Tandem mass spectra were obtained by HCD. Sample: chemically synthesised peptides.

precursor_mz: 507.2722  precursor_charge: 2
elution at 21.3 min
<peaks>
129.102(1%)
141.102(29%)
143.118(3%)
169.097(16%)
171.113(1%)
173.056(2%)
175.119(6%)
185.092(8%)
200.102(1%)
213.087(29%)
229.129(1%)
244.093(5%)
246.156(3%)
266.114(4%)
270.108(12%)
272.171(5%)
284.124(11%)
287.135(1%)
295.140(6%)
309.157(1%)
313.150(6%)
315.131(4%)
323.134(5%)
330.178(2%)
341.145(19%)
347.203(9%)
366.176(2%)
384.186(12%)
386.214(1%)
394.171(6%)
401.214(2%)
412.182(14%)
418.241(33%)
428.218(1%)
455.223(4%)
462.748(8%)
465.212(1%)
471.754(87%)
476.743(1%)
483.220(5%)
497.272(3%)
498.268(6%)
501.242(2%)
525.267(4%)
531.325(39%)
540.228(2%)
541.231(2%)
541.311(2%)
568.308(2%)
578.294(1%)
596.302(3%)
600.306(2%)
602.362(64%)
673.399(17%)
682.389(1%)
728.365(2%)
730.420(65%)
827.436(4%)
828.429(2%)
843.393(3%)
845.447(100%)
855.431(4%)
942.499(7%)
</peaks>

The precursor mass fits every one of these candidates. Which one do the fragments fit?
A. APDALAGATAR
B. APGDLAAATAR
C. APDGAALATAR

C

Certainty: almost certain, 99%
Peak identities: y1 +R = 175.119, y2 +A = 246.156, y3 +T = 347.203, y4 +A = 418.241, y5 +L = 531.325, y6 +A = 602.362, y7 +A = 673.399, y8 +G = 730.420, y9 +D = 845.447, y10 +P = 942.499, y10^2 = 471.754, b2 +AP = 169.097, b3 +D = 284.124, b4 +G = 341.145, b5 +A = 412.182, b6 +A = 483.220, b7 +L = 596.302, y2-NH3 = 229.129, y3-NH3 = 330.178, y4-NH3 = 401.214, y9-H2O = 827.436, y10-H2O^2 = 462.748, b3-H2O = 266.114, b4-H2O = 323.134, b5-H2O = 394.171, b6-H2O = 465.212, b7-H2O = 578.294, a2 = 141.102, a4 = 313.150, a5 = 384.186, a6 = 455.223, a7 = 568.308, precursor-H2O^2 = 498.268, int(DG) = 173.056, int(PD-CO) = 185.092, int(GAA) = 200.102, int(PD) = 213.087, int(DGA) = 244.093, int(PDG) = 270.108, int(DGAA) = 315.131, int(PDGAAL) = 525.267